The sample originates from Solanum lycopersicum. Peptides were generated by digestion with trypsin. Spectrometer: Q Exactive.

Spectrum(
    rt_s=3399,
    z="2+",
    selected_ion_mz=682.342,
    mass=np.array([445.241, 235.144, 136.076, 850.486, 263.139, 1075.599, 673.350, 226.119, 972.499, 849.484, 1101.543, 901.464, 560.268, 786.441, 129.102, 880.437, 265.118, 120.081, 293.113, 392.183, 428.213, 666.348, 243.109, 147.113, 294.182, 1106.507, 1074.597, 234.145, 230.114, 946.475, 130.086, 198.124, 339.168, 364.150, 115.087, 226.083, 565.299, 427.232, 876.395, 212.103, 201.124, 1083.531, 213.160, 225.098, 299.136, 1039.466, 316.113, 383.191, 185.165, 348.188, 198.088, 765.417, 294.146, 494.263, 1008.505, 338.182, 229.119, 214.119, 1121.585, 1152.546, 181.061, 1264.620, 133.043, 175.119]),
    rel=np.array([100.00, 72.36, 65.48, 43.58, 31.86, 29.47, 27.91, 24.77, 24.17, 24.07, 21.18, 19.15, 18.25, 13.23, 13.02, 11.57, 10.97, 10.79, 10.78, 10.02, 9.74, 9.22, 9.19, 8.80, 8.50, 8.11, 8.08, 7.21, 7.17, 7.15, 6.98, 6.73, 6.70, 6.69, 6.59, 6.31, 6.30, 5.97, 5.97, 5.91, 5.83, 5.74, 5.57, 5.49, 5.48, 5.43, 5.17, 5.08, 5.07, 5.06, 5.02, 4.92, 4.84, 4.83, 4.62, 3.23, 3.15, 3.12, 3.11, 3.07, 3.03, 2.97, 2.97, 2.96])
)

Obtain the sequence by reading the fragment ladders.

Precursor at m/z 682.342 and 2+, hence neutral mass 1362.669 Da.

Series: y; read from: C-terminus; start: water plus a proton (19.018):
y1 147.113: +128.095 = K
y2 234.145: +87.032 = S
y3 348.188: +114.043 = N
y4 445.241: +97.053 = P
y5 560.268: +115.027 = D
y6 673.350: +113.082 = L/I
y7 786.441: +113.091 = L/I
y8 901.464: +115.023 = D
y9 972.499: +71.035 = A
y10 1101.543: +129.044 = E
Delta mass, final y ion to intact peptide (MH+): 262.13 = a gap consistent with V + Y

b series, read from the N-terminus, starting from a proton (1.007):
b2 263.139: +262.132 = a gap consistent with V + Y
b3 392.183: +129.044 = E

So far the sequence reads <gap 262.132>EADLLDPNSK, with masses in place of the unread parts. Read L as L or I.

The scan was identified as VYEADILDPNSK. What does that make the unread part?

VY weighs 262.132, for the gap of 262.132.
Whole peptide: calculated 1362.667 Da, measured 1362.669.

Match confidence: firm
Annotation:
129.102 y1-H2O+
130.086 y1-NH3+
136.076 imm Y
147.113 y1+
201.124 internal DI-CO
212.103 internal PN
229.119 internal DI
234.145 y2+
235.144 a2+
263.139 b2+
265.118 internal YE-CO
293.113 internal YE
299.136 internal PNS
316.113 internal EAD
348.188 y3+
364.150 internal YEA
392.183 b3+
427.232 y4-H2O+
428.213 y4-NH3+
445.241 y4+
560.268 y5+
673.350 y6+
786.441 y7+
901.464 y8+
972.499 y9+
1083.531 y10-H2O+
1101.543 y10+